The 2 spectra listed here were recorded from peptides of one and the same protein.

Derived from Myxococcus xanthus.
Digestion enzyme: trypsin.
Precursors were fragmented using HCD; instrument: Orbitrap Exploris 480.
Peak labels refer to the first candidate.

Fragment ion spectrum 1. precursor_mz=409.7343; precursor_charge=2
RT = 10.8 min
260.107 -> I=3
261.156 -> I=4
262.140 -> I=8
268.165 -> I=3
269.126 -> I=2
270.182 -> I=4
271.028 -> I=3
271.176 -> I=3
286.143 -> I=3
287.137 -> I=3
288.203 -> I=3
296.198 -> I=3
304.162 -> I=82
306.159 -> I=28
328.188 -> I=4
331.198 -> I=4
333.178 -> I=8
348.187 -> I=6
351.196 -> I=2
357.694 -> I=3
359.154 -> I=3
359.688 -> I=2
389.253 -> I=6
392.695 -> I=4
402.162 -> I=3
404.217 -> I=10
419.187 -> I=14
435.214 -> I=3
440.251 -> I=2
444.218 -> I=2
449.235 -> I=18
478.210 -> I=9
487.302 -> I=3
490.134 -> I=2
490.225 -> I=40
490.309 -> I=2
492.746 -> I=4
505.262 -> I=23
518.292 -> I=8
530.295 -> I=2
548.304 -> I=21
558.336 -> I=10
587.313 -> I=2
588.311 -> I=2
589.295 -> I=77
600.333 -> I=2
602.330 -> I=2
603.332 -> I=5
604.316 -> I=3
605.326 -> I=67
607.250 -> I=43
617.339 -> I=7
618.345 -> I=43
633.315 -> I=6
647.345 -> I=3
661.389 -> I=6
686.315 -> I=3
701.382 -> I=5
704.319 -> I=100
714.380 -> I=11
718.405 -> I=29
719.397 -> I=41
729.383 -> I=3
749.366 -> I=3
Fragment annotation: y2 262.140, y3 333.178, y4 404.217, y5 505.262, y6 618.345, y7 719.397, y6-H2O 600.333, y7-H2O 701.382, y7-H2O 2+ 351.196, b3-H2O 296.198
Top hit: VTLTAADK
Reliability: 0.99
Probable co-eluting peptide: IDVADER, 2+, precursor 409.21. Ions: y2 304.162, b3 328.188, y3 419.187, y4 490.225, y5 589.295, y6 704.319

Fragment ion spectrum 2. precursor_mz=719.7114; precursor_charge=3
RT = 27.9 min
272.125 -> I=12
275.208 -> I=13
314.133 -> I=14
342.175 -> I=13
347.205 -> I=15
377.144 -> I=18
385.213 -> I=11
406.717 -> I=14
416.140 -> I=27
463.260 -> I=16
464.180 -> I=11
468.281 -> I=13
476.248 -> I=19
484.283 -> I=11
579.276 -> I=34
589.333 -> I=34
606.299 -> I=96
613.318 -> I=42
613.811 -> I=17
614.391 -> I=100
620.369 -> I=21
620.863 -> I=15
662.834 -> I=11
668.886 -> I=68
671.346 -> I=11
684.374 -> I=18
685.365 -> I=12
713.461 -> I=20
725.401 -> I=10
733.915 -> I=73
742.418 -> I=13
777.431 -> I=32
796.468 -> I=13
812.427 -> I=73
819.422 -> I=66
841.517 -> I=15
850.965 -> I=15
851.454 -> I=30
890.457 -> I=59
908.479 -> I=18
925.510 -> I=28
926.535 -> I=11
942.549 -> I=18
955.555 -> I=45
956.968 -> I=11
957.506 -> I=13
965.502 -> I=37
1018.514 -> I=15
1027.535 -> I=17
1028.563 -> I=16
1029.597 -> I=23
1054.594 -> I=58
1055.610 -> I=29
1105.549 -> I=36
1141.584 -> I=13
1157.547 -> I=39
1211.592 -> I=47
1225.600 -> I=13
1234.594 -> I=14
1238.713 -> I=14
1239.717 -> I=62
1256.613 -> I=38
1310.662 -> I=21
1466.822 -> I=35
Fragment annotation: y2 275.208, y5 614.391, y6 713.461, y7 841.517, y8 955.555, y11 2+ 620.863, y13 1466.822, y13 2+ 733.915, y14 2+ 777.431, y15 2+ 850.965, y16 2+ 908.479, y17 2+ 965.502, b3 342.175, y13-NH3 2+ 725.401, SPE internal 314.133, NDF internal 377.144, NDFS internal 464.180, PELK internal 468.281
Top hit: NLNDFSPESVVNQVPELKK
Reliability: 0.99
Probable co-eluting peptide: VRDLEAQLESQATELETAR, 3+, precursor 720.37. Ions: y3 347.205, y4 476.248, y5 589.333, b7 812.427, y7 819.422, y8 890.457, b8 925.510, y9 1018.514, y10 1105.549, b10 1141.584, y11 1234.594

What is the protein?
Type VI secretion system contractile sheath small subunit (tssB, A0A4Y6B727).

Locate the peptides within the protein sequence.
VTLTAADK (73-80), NLNDFSPESVVNQVPELKK (97-115).

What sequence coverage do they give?
Of the 164 residues in the protein, the peptides cover 27, or 16%.